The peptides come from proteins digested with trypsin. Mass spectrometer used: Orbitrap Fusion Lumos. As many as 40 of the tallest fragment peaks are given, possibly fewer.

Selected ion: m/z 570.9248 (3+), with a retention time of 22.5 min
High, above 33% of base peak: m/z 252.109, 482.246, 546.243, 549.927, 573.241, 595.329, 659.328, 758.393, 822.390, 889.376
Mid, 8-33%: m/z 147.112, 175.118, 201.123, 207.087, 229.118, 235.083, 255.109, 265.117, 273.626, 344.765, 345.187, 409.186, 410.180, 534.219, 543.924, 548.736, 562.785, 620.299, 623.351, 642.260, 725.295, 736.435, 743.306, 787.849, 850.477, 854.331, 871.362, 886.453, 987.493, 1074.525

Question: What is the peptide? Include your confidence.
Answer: HNGTYSTQYLHM[Oxidation]SR
Probability correct: 99%

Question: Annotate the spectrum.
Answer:
  175.118 y1
  235.083 b2-NH3
  252.109 b2
  265.117 int(TY)
  273.626 y4^2
  345.187 y3-CH4SO
  409.186 y3
  410.180 b4
  482.246 y4-CH4SO
  546.243 y4
  573.241 b5
  595.329 y5-CH4SO
  642.260 b6-H2O
  659.328 y5
  743.306 b7-H2O
  758.393 y6-CH4SO
  822.390 y6
  871.362 b8-H2O
  886.453 y7-CH4SO
  889.376 b8
  987.493 y8-CH4SO
  1074.525 y9-CH4SO

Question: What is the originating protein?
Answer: Peptidase subfamily M23B-like protein (Fjoh_0732, A5FM09), residues 315 to 328.

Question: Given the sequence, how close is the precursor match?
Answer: The computed m/z is 570.9266; the error is therefore -3.2 ppm.

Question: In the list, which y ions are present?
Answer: y1, y3, y4, y5 and y6.